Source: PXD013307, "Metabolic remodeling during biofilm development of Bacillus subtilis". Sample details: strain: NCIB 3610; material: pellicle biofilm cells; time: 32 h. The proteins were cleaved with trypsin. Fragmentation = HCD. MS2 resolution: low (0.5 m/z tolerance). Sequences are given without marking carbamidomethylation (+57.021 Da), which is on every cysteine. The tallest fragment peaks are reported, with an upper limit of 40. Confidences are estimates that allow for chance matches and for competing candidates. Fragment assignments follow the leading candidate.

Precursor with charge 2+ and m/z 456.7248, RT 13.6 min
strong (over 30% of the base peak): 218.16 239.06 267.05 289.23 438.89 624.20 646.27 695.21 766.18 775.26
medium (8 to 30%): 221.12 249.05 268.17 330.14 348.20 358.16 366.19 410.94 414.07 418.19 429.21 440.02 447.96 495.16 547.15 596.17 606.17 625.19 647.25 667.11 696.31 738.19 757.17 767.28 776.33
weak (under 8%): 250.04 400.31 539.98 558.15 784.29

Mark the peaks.
b2 267.05; y6 646.27; y7 775.26; b6 695.21; b5 624.20; y2 218.16; a2 239.06; y3 289.23; b7 766.18; y7 13C 776.33; b3-H2O or b6²⁺ 348.20; precursor-H2O²⁺ 447.96; b3 366.19; b4 495.16; y6 13C 647.25; b2-H2O 249.05; y4 418.19; b6 13C 696.31; y5 547.15; b7 13C 767.28; b5 13C 625.19; a5 596.17; b5-H2O 606.17; y4-H2O 400.31

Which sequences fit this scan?
HEVEEAAK (0.99)

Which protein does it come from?
Flavohemoprotein (hmp, P49852), residues 306 to 313.

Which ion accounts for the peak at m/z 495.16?
m/z 495.16 represents b4, namely the first 4 residues (HEVE), charge 1+.